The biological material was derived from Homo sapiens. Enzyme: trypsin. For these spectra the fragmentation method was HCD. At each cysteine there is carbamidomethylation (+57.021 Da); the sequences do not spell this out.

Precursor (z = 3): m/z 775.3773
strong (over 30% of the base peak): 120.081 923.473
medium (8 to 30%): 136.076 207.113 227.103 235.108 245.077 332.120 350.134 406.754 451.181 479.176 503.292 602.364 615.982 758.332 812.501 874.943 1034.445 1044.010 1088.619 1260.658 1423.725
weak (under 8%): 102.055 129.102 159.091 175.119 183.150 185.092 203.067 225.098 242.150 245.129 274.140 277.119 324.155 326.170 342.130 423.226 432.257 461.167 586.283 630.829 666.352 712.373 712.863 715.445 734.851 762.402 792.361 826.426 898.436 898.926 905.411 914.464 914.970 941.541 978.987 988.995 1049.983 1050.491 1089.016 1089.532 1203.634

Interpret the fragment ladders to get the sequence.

The precursor sits at m/z 775.3773 with charge 3+, so the neutral mass is 2323.110 Da.

Reading the y ions from the C-terminus, with water plus a proton (19.018) as the start:
y1 175.119: +156.101 = R
y3 432.257: +257.138 = tentatively E + K, or R + T, order unknown
y4 503.292: +71.035 = A
y5 602.364: +99.072 = V
y6 715.445: +113.081 = L/I
y7 812.501: +97.056 = P
y8 941.541: +129.040 = E
y9 1088.619: +147.078 = F
y10 1203.634: +115.015 = D
y11 1260.658: +57.024 = G
y12 1423.725: +163.067 = Y
What remains between the final y ion and the whole peptide (MH+)? 900.39 = residues not identified by this step

b series read N-terminus first; origin at a proton (1.007):
b2 235.108: +234.101 = tentatively A + Y, or F + S, or H + P, order unknown
b3 350.134: +115.026 = D
b4 479.176: +129.042 = E

b 479.176 plus y 1423.725 differs from the neutral mass plus two protons by 422.22 = residues not identified by this step

Sequence with mass gaps: <234.101>DE<422.22>YGDFEPLVA<257.138>R. Read L as L or I.

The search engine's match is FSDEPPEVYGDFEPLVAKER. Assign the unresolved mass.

FS weighs 234.100, for the gap of 234.101.
PPEV weighs 422.217, for the gap of 422.22.
KE weighs 257.138, for the gap of 257.138.
Peptide mass: 2323.101 Da (calculated).

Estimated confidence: 99%
Peak assignments: imm E at 102.06 | imm F at 120.08 | imm Y at 136.08 | y_1 at 175.12 | internal SD at 203.07 | a_2 at 207.11 | internal EP at 227.10 | b_2 at 235.11 | internal DE at 245.08 | internal FE at 277.12 | internal EPP at 324.16 | internal PEV at 326.17 | b_3-H2O at 332.12 | internal DEP at 342.13 | b_3 at 350.13 | y_7++ at 406.75 | internal PPEV at 423.23 | y_3 at 432.26 | a_4 at 451.18 | b_4-H2O at 461.17 | b_4 at 479.18 | y_4 at 503.29 | internal PPEVY at 586.28 | y_5 at 602.36 | y_11++ at 630.83 | y_12++ at 712.37 | y_6 at 715.45 | y_7 at 812.50 | y_14++ at 826.43 | y_15++ at 874.94 | y_16-H2O++ at 914.46 | y_16-NH3++ at 914.97 | y_16++ at 923.47 | y_8 at 941.54 | y_17-H2O++ at 978.99 | y_9 at 1088.62 | y_19++ at 1089.02 | y_10 at 1203.63 | y_11 at 1260.66 | y_12 at 1423.73